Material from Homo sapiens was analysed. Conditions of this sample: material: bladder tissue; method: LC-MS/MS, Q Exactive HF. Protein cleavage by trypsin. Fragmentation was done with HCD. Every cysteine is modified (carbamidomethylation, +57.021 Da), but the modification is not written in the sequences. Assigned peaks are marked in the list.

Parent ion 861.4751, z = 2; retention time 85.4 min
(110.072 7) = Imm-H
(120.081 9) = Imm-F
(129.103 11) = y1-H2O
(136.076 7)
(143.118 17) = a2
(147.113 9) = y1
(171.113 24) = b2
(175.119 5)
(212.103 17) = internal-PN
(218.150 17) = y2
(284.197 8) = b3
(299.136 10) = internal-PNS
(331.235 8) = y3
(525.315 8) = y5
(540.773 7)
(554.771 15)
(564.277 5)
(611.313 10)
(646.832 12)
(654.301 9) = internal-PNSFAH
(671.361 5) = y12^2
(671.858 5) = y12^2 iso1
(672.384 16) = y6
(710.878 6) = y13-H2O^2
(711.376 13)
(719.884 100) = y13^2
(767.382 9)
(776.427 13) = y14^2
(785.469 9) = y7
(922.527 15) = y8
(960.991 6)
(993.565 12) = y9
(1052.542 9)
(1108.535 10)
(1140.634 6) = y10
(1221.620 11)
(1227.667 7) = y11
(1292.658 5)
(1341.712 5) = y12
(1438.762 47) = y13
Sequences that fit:
1. GIIPNSFAHIFGHIAK	99%
PTMs: none; Molecular formula: C82H124N22O19; Mass error: -3.3 ppm; Intensity explained: 76%; Protein match: Kinesin-like protein KIF3A (KIF3A, Q9Y496); Protein positions: 121-136